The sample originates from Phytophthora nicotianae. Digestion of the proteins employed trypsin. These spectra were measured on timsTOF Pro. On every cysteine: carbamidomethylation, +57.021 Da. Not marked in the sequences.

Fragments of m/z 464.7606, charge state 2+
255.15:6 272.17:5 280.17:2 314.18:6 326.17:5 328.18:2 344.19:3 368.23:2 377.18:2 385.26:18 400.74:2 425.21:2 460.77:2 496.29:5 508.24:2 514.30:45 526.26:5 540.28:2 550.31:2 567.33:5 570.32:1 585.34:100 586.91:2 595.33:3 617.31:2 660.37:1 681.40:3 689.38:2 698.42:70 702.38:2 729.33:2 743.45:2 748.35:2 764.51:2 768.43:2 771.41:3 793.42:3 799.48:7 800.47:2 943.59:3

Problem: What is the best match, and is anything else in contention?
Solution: ETLAEIPR
Match confidence: near certain, 99%

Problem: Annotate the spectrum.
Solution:
y2	272.17
b3-H2O	326.17
b3	344.19
y3-NH3	368.23
y3	385.26
y4-H2O	496.29
y4	514.30
b5-H2O	526.26
y5-H2O	567.33
y5	585.34
y6-NH3	681.40
y6	698.42
y7	799.48

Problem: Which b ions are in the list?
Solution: b3.

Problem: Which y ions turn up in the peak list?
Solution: y2, y3, y4, y5, y6 and y7.

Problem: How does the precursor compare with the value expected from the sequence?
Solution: Theoretical m/z = 464.7585, thus error = +4.4 ppm.

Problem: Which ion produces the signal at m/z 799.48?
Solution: The ion at m/z 799.48 is y7, corresponding to the last 7 residues (TLAEIPR), charge 1+.